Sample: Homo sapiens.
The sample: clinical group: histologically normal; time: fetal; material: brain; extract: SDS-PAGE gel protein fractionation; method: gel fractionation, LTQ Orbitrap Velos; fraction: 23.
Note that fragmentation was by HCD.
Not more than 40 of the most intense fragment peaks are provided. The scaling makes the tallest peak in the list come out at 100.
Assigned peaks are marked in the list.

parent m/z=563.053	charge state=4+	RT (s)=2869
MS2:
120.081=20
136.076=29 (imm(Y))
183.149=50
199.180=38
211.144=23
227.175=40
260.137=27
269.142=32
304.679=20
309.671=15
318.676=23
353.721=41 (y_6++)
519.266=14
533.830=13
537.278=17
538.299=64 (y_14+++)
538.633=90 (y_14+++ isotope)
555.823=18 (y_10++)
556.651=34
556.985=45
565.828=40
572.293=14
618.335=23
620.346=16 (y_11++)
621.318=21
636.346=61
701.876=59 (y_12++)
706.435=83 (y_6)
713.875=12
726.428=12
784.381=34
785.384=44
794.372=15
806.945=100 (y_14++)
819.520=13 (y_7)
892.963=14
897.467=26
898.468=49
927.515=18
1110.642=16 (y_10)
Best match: [Acetyl]-GVTHTVPIYEGYALPHAILR, very likely, 90%
PTMs: acetylation on the N-terminus; Theoretical neutral mass: 2248.2004 Da; Cleavages seen: 6 of 19; Precursor neutral mass: 2248.183 Da; Stretches of unproven order: G1-V6, P7-I8, G11-A13, P15-R20